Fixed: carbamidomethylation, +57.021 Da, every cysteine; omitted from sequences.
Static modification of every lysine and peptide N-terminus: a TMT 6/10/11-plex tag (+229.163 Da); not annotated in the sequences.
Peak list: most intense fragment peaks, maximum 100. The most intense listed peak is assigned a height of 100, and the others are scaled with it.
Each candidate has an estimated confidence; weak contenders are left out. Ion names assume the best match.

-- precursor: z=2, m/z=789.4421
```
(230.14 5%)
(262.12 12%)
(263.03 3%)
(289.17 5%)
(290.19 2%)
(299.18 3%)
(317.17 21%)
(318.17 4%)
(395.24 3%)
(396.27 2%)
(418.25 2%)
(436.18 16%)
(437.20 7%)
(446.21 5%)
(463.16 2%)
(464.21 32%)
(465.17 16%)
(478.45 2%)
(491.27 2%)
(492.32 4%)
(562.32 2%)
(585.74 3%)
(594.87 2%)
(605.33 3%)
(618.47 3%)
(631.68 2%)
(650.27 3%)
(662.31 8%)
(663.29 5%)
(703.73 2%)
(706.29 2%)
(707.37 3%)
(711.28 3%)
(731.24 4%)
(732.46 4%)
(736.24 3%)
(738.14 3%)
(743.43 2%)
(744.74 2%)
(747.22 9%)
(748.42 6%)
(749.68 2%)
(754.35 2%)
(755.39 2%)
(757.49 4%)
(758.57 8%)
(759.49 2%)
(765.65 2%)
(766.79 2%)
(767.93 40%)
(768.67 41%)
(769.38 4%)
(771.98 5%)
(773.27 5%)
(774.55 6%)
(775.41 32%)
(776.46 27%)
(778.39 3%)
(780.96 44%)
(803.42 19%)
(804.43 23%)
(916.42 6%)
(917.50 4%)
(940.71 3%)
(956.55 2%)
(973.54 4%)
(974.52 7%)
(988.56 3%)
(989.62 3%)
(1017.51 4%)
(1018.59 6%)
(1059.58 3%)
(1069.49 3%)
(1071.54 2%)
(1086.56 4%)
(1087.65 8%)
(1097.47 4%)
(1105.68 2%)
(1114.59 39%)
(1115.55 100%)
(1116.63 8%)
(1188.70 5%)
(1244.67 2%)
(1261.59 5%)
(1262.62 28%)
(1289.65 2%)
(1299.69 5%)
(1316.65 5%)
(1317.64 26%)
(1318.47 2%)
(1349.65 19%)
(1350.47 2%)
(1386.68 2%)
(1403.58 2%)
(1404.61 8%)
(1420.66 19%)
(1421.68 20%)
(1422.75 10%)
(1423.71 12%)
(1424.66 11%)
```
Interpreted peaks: 262.12: y2 +SR, 492.32: y4 +TE, 605.33: y5 +L, 706.29: y6 +T, 803.42: y7 +P, 916.42: y8 +L, 1017.51: y9 +T, 1114.59: y10 +P, 1261.59: y11 +F, 317.17: b1 +S, 464.21: b2 +F, 662.31: b4 +PT, 775.41: b5 +L, 973.54: b7 +PT, 1086.56: b8 +L, 1316.65: b10 +TE, 1244.67: y11-NH3, 446.21: b2-H2O, 757.49: b5-H2O, 289.17: a1, 436.18: a2, 917.50: y8 iso1
Suggested sequence: SFPTLPTLTESR
Confidence: 0.99
Modifications: only the fixed ones
Calculated monoisotopic mass: 1576.8664 Da
Precursor error: +2.1 ppm
Intensity explained: 26%
Taxon: Homo sapiens
Observed mass: 1576.870 Da
Order taken from the database: T9-E10, S11-R12

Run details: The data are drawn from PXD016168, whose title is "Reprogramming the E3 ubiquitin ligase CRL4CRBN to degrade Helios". The biological source of the sample is Homo sapiens. Digestion protease: trypsin. Recorded with CID fragmentation (instrument: Orbitrap Fusion Lumos). Low-resolution MS/MS; allow 0.5 m/z on fragment masses.